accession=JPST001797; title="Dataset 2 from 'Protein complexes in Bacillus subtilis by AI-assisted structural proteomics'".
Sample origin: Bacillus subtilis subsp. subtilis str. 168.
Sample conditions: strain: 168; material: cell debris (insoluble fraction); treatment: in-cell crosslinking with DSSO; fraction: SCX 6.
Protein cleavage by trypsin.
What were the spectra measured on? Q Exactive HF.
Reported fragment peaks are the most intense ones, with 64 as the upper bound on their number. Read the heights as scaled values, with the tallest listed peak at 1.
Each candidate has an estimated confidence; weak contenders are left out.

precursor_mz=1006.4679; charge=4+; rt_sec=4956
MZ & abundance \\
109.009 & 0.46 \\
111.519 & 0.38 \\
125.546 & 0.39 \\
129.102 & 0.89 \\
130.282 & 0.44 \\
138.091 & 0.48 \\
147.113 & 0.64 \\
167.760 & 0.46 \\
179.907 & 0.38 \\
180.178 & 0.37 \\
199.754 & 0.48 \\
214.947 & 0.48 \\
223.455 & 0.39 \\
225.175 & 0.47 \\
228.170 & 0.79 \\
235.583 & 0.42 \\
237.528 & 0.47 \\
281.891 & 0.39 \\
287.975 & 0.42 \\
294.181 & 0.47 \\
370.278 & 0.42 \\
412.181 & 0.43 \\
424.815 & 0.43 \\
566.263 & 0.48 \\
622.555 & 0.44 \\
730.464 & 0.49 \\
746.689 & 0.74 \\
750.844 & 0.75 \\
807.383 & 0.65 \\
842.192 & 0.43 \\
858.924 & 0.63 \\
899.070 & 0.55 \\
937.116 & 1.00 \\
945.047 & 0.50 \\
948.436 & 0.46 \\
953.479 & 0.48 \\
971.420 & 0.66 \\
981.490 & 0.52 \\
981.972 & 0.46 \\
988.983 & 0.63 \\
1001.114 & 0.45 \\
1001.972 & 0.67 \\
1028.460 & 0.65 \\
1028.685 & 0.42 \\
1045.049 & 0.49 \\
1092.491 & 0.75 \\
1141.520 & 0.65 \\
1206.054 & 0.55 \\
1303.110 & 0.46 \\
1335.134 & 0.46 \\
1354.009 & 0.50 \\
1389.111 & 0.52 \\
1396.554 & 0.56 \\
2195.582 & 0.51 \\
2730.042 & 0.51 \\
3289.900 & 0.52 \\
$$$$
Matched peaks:
147.113,y1
294.181,y2
566.263,y9^2+
971.420,y17^2+
1141.520,y20^2+
228.170,b2
750.844,b13^2+
807.383,b14^2+
129.102,y1-H2O
1001.972,prec-H2O^4+
Candidates: {"VKIPYEPENEGDELQVQIAVDDADHSISDTYEEFK": 0.60}
Neutral mass: 4021.842 Da